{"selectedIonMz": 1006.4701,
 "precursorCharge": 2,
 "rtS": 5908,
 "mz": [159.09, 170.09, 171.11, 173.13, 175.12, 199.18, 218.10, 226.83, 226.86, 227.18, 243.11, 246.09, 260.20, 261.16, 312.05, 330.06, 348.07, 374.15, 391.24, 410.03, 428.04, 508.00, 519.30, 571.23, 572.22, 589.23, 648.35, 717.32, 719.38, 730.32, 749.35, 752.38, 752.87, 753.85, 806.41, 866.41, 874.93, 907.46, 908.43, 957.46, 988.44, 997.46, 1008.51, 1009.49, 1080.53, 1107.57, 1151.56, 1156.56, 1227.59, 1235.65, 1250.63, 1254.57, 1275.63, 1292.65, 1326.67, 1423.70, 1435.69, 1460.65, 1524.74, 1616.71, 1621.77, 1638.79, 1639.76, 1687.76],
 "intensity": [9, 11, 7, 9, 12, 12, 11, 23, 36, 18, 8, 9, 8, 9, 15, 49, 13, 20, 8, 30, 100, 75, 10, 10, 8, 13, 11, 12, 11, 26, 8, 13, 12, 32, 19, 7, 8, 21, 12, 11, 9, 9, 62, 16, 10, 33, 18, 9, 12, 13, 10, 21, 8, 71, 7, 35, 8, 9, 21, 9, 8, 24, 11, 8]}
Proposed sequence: NMQNTMGQVTTSAEQMLK (0.99)
Theoretical neutral mass: 2010.9173 Da
Bonds covered: 15 of 17
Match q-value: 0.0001
Protein: ATP-dependent lipid A-core flippase (msbA, P60753)
Protein positions: 195-212
Peak identities: 260.20: y2 | 391.24: y3 | 519.30: y4 | 648.35: y5 | 719.38: y6 | 806.41: y7 | 907.46: y8 | 1008.51: y9 | 1107.57: y10 | 1235.65: y11 | 1292.65: y12 | 1423.70: y13 | 1524.74: y14 | 1638.79: y15 | 246.09: b2 | 374.15: b3 | 1275.63: y12-NH3 | 1621.77: y15-NH3 | 874.93: y16-H2O++ | 571.23: b5-H2O | 572.22: b5-NH3 | 218.10: a2 | 997.46: precursor-H2O++

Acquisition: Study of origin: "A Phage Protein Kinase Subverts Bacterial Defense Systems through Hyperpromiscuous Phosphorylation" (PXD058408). The origin of the sample is Escherichia coli. Experimental condition: material: cells. Proteolytic enzyme: trypsin. Fragmentation used: HCD.